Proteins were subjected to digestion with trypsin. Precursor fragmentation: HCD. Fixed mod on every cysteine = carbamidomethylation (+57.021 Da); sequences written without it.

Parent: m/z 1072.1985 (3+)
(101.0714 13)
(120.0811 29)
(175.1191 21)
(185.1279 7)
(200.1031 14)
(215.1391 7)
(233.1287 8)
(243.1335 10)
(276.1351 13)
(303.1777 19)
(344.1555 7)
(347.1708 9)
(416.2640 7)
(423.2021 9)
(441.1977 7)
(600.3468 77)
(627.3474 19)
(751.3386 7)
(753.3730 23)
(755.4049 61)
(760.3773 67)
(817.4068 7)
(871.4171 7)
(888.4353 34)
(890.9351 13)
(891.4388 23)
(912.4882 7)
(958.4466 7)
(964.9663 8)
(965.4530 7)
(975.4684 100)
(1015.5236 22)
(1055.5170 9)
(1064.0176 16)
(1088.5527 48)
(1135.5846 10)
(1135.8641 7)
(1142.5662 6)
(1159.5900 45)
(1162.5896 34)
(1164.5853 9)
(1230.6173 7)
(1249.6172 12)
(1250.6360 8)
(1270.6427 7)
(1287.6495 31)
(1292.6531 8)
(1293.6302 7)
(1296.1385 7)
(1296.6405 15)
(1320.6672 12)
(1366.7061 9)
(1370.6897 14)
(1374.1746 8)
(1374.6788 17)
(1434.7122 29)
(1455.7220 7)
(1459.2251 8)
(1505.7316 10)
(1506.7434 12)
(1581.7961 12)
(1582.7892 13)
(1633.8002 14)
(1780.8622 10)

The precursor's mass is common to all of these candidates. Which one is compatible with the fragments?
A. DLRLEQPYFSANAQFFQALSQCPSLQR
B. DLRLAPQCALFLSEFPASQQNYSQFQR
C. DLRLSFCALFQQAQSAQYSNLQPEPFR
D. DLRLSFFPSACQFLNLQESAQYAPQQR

DLRLEQPYFSANAQFFQALSQCPSLQR, listed as A. The counts of b and y ions that match are 25 for A, 3 for B, 2 for C and 2 for D.

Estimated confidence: 0.99
Peak identities: 101.0714 -> imm Q | 120.0811 -> imm F | 175.1191 -> y1 | 185.1279 -> internal-AL | 200.1031 -> internal-AQ | 215.1391 -> internal-LE-CO | 243.1335 -> internal-LE | 276.1351 -> internal-QF | 303.1777 -> y2 | 344.1555 -> internal-SANA | 347.1708 -> internal-AQF | 416.2640 -> y3 | 423.2021 -> internal-QFF | 600.3468 -> y5 | 627.3474 -> b5 | 753.3730 -> b13++ | 755.4049 -> b6 | 760.3773 -> y6 | 817.4068 -> b14++ | 871.4171 -> y7-NH3 | 888.4353 -> y7 | 890.9351 -> b15++ | 891.4388 -> b15++ iso1 | 958.4466 -> y8-NH3 | 975.4684 -> y8 | 1015.5236 -> b8 | 1064.0176 -> b18++ | 1088.5527 -> y9 | 1142.5662 -> y10-NH3 | 1159.5900 -> y10 | 1162.5896 -> b9 | 1249.6172 -> b10 | 1287.6495 -> y11 | 1320.6672 -> b11 | 1434.7122 -> b12 | 1505.7316 -> b13 | 1506.7434 -> b13 iso1 | 1581.7961 -> y13 | 1582.7892 -> y13 iso1 | 1633.8002 -> b14 | 1780.8622 -> b15